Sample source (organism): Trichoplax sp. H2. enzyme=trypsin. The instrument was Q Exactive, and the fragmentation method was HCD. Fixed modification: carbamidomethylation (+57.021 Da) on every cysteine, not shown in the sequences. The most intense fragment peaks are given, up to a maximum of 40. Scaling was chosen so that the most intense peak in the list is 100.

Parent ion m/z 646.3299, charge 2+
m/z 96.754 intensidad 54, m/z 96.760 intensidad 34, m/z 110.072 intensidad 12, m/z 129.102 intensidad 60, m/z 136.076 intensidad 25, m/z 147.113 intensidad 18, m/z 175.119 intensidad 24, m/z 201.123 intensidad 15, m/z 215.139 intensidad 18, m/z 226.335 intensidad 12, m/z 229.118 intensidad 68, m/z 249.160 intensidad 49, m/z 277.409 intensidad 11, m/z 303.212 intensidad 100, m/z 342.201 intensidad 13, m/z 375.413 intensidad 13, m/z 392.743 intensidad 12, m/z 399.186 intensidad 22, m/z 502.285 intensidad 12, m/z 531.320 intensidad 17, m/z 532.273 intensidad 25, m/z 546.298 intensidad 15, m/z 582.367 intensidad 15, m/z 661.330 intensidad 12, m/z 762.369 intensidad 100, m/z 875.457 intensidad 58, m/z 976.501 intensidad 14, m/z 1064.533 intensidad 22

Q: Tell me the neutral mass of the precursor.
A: 1290.645 Da, the result of (m/z minus 1.00728) times 2.

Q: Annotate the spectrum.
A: 175.119 -> y1 +R; 303.212 -> y2 +K; 546.298 -> y4 +QD; 661.330 -> y5 +D; 762.369 -> y6 +T; 875.457 -> y7 +L; 976.501 -> y8 +T; 532.273 -> y9²⁺ +S; 229.118 -> b2 +ID; 399.186 -> b4-H2O; 201.123 -> a2; 215.139 -> int(TL)

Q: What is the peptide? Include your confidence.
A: IDSTLTDQDKR
How sure: 0.99

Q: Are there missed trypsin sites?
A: Count: 1. Location: after K10.

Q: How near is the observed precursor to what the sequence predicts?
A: The theoretical value, m/z 646.3281, yields a relative error of +2.9 ppm.

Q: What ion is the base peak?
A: The signal at m/z 303.212 is annotated y2: the last 2 residues (KR), charge 1+.